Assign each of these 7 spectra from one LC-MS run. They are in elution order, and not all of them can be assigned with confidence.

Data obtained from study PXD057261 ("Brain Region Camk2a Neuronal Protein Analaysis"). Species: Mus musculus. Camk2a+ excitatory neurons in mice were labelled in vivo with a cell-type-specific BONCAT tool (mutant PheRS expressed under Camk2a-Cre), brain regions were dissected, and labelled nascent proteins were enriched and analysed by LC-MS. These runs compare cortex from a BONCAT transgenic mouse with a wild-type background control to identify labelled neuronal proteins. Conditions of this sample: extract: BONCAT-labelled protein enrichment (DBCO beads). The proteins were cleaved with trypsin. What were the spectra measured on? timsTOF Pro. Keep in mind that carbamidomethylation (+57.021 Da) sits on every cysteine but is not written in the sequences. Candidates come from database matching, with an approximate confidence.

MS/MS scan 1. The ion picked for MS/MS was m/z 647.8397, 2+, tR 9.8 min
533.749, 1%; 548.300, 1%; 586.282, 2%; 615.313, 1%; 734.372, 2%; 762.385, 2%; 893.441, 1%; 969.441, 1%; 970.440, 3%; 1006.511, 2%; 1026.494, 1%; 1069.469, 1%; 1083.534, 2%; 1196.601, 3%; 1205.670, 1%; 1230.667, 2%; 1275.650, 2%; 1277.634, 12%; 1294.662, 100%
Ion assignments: 734.372 = y6, 762.385 = b6, 893.441 = b7, 1006.511 = b8, 1294.662 = p
Leading candidate: RIYQSNMLNR - probable
Formula: C54H91N19O16S
Stretches of unproven order: R1-Q4, S5-N6, N9-R10

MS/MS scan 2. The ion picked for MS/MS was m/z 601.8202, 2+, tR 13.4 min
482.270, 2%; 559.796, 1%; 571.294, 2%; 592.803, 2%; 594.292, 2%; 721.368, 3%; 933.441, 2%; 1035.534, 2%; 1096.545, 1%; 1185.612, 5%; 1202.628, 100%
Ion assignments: 721.368 = y6, 933.441 = y8, 482.270 = b4, 592.803 = p-H2O²⁺, 1202.628 = p
Leading candidate: RLPDLVSSCR - uncertain

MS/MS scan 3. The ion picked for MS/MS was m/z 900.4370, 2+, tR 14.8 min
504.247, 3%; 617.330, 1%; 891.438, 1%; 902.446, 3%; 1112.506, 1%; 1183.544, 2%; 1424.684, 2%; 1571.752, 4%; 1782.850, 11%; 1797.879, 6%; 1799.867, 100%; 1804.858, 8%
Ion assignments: 1112.506 = y10, 1183.544 = y11, 1424.684 = y13, 1571.752 = y14, 504.247 = b4, 617.330 = b5, 891.438 = p-H2O²⁺, 1799.867 = p
Leading candidate: EVFQIASNDHDAAINR - probable
Formula: C76H118N24O27
Stretches of unproven order: E1-V2, S7-R16

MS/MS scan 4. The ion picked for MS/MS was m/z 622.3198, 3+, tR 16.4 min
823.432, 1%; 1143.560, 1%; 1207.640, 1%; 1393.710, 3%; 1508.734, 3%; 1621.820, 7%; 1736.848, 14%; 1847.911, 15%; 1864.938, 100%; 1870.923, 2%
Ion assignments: 823.432 = y7, 1207.640 = y10, 1393.710 = y12, 1508.734 = y13, 1621.820 = y14, 1736.848 = y15, 1143.560 = b10, 1864.938 = p
Leading candidate: KDLDADREVTFLEASR - probable
Formula: C79H129N23O29
Stretches of unproven order: A5-D6, R7-V9, F11-R16

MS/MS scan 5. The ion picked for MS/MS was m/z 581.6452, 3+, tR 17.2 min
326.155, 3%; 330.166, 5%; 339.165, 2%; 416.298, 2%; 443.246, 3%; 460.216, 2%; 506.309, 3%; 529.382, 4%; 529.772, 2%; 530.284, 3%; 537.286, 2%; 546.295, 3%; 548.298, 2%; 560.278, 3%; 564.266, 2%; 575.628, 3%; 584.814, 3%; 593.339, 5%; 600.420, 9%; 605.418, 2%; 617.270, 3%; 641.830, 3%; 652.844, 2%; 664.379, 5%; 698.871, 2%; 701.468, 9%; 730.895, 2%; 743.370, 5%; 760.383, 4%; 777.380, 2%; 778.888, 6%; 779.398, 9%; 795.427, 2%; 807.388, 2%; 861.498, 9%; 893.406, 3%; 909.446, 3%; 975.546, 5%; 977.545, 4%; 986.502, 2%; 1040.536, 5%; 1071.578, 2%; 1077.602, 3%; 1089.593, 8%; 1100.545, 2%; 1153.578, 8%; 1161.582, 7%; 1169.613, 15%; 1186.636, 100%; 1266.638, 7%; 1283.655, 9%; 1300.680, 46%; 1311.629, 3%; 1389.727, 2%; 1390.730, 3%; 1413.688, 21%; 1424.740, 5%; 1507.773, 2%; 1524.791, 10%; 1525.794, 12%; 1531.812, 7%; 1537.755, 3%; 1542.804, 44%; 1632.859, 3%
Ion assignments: 416.298 = y3, 529.382 = y4, 600.420 = y5, 701.468 = y6, 861.498 = y7, 975.546 = y8, 1089.593 = y9, 1186.636 = y10, 1300.680 = y11, 1542.804 = y13, 330.166 = b3, 443.246 = b4, 1071.578 = y9-H2O, 1169.613 = y10-NH3, 584.814 = y10-H2O²⁺, 1283.655 = y11-NH3, 698.871 = y12-NH3²⁺, 1524.791 = y13-H2O, 1525.794 = y13-H2O isotope
Leading candidate: SLELNPNNCTALLRK - secure
Formula: C73H127N23O24S
Stretches of unproven order: S1-L2, L13-K15

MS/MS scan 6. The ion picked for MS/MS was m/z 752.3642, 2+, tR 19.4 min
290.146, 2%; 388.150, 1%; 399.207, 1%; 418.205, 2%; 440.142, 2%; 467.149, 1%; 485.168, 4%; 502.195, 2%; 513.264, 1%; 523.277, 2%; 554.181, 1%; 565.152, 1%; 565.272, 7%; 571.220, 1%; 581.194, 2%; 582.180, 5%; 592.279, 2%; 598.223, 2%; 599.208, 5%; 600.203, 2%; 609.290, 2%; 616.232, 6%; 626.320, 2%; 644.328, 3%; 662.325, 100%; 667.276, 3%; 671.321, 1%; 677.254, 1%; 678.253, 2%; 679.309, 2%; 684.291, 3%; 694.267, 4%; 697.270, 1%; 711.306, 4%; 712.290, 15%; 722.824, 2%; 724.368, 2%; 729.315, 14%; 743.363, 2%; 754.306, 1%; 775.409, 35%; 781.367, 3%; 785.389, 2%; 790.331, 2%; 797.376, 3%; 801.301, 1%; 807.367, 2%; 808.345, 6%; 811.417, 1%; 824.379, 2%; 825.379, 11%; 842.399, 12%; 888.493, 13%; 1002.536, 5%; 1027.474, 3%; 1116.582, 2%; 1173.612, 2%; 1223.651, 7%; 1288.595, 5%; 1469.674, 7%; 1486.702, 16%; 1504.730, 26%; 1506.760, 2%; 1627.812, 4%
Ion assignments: 290.146 = y2, 418.205 = y3, 565.272 = y4, 662.325 = y5, 775.409 = y6, 888.493 = y7, 1002.536 = y8, 1116.582 = y9, 644.328 = y11²⁺, 388.150 = b4, 616.232 = b6, 729.315 = b7, 842.399 = b8, 485.168 = b5-NH3, 598.223 = b6-H2O, 599.208 = b6-NH3, 711.306 = b7-H2O, 712.290 = b7-NH3, 825.379 = b8-NH3, 743.363 = p-H2O²⁺
Leading candidate: TDNGNNLLPFQDR - secure
Formula: C63H98N20O23
Stretches of unproven order: T1-D2, N3-G4, D12-R13

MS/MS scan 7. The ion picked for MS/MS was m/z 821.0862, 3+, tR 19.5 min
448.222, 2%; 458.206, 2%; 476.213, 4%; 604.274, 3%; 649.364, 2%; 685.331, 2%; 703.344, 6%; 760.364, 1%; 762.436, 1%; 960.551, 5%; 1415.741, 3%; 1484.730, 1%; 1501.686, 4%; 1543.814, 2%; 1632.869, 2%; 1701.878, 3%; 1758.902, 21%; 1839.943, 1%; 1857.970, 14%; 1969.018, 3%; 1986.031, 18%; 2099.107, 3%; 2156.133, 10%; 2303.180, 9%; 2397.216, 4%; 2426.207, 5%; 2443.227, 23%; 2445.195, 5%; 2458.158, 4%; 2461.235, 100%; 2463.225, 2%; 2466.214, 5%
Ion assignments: 649.364 = y5, 960.551 = y8, 1543.814 = y13, 1701.878 = y15, 1758.902 = y16, 1857.970 = y17, 1986.031 = y18, 2099.107 = y19, 2156.133 = y20, 2303.180 = y21, 476.213 = b5, 604.274 = b6, 703.344 = b7, 760.364 = b8, 1501.686 = b15, 1839.943 = y17-H2O, 1969.018 = y18-NH3, 458.206 = b5-H2O, 685.331 = b7-H2O, 448.222 = a5, 2461.235 = p
Leading candidate: GTM(ox)GLQVGASKPDENPTINLQFK - secure
Formula: C106H173N29O36S
Stretches of unproven order: G1-T2, A9-S10, K11-N15, P16-I18, N19-K23